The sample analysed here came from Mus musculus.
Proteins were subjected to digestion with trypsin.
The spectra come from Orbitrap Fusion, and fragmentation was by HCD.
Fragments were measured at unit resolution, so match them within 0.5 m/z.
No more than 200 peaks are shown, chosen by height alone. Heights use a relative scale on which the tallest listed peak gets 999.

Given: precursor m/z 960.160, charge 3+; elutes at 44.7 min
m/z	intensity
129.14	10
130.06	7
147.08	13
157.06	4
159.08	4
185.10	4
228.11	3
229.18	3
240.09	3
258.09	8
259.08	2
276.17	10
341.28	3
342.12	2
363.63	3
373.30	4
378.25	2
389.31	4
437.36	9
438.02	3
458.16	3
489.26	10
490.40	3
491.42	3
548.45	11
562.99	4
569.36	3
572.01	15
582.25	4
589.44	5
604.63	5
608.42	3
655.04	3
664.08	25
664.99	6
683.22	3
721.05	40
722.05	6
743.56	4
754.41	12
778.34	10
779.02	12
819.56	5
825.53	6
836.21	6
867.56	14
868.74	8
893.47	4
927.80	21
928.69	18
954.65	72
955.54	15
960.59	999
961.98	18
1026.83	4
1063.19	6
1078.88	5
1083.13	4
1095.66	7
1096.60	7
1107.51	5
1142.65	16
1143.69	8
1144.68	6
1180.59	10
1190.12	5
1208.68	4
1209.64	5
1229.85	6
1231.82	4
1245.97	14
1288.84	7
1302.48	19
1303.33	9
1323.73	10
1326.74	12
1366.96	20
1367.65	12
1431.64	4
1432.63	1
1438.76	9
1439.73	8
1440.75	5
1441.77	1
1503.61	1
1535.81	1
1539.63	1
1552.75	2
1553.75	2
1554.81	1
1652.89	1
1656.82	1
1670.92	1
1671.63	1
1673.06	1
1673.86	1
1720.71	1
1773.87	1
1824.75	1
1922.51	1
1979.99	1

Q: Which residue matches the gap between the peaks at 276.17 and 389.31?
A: Observed difference: 113.14. Matching residue: leucine or isoleucine (L/I). Residue mass: 113.08.

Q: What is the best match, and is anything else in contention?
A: LARVENALNNLDDNPSPGDRQSLLEK
Confidence in the match: 0.99

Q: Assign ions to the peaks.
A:
m/z 147.08: y1
m/z 276.17: y2
m/z 389.31: y3
m/z 589.44: y5
m/z 437.36: y7(2+)
m/z 1142.65: y10
m/z 572.01: y10(2+)
m/z 1229.85: y11
m/z 1326.74: y12
m/z 664.08: y12(2+)
m/z 721.05: y13(2+)
m/z 778.34: y14(2+)
m/z 1670.92: y15
m/z 836.21: y15(2+)
m/z 1063.19: y19(2+)
m/z 185.10: b2
m/z 341.28: b3
m/z 569.36: b5
m/z 754.41: b7
m/z 867.56: b8
m/z 491.42: b9(2+)
m/z 1095.66: b10
m/z 548.45: b10(2+)
m/z 1208.68: b11
m/z 1323.73: b12
m/z 1438.76: b13
m/z 1552.75: b14
m/z 825.53: b15(2+)
m/z 1245.97: b23(2+)
m/z 1302.48: b24(2+)
m/z 1366.96: b25(2+)
m/z 129.14: y1-H2O
m/z 258.09: y2-H2O
m/z 157.06: a2
m/z 868.74: b8 M+1
m/z 1143.69: y10 M+1
m/z 1439.73: b13 M+1

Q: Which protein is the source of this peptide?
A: Protein Shroom2 (Shroom2, A2ALU4), residues 1374 to 1399.

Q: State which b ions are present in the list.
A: b2, b3, b5, b7, b8, b9, b10, b11, b12, b13, b14, b15, b23, b24 and b25.

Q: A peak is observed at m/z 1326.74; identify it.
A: m/z: 1326.74 | Ion: y12 | Description: the last 12 residues (PSPGDRQSLLEK), charge 1+

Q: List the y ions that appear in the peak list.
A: y1, y2, y3, y5, y7, y10, y11, y12, y13, y14, y15 and y19.